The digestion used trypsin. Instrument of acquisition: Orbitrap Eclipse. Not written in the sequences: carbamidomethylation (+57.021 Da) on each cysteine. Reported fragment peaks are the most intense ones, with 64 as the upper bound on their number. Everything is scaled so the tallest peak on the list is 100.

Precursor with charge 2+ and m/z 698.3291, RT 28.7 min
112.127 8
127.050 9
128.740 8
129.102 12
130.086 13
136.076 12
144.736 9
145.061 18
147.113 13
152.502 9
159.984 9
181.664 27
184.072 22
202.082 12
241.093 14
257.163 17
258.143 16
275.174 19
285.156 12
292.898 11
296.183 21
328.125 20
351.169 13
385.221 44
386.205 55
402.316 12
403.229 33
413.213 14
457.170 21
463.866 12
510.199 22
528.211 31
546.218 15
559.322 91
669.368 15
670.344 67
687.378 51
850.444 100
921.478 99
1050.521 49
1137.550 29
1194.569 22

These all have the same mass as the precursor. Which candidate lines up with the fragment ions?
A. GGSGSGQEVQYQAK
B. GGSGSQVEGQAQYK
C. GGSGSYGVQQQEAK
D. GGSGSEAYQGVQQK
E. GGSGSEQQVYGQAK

The answer is D, GGSGSEAYQGVQQK. Matched b and y ions: 5 for A, 5 for B, 5 for C, 12 for D and 7 for E.

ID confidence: 0.99
Labelled peaks: internal GS-H2O (127.050); y1-H2O (129.102); y1-NH3 (130.086); immonium Y (136.076); internal GS (145.061); y1 (147.113); b3-H2O (184.072); b3 (202.082); b4-H2O (241.093); y2-H2O (257.163); y2-NH3 (258.143); y2 (275.174); internal QGV (285.156); b5-H2O (328.125); y3-H2O (385.221); y3-NH3 (386.205); y3 (403.229); internal QGVQ (413.213); b6-H2O (457.170); b7-H2O (528.211); b7 (546.218); y5 (559.322); y6-NH3 (670.344); y6 (687.378); y7 (850.444); y8 (921.478); y9 (1050.521); y10 (1137.550); y11 (1194.569)